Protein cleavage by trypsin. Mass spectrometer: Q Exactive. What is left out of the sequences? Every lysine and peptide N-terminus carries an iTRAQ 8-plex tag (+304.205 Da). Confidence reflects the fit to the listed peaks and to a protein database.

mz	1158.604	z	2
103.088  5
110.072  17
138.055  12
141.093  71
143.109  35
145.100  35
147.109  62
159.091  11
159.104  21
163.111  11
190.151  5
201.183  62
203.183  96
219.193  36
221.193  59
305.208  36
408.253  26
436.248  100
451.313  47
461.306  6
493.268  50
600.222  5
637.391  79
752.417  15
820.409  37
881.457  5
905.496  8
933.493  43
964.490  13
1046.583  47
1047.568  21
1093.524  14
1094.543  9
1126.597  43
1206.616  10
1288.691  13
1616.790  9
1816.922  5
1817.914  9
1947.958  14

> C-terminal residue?
Lysine (K)

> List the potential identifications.
MGPTELLIEM(ox)EDWK (very strong)

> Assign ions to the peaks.
159.091: immonium W, 305.208: tag ion, 408.253: a1+, 436.248: b1+, 451.313: y1+, 493.268: b2+, 637.391: y2+, 752.417: y3+, 820.409: b5+, 881.457: y4+, 905.496: a6+, 933.493: b6+, 964.490: y5-CH4SO+, 1046.583: b7+, 1126.597: parent-CH4SO++, 1206.616: y7-CH4SO+, 1288.691: b9+

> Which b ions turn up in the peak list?
b1, b2, b5, b6, b7 and b9.

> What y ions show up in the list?
y1, y2, y3 and y4.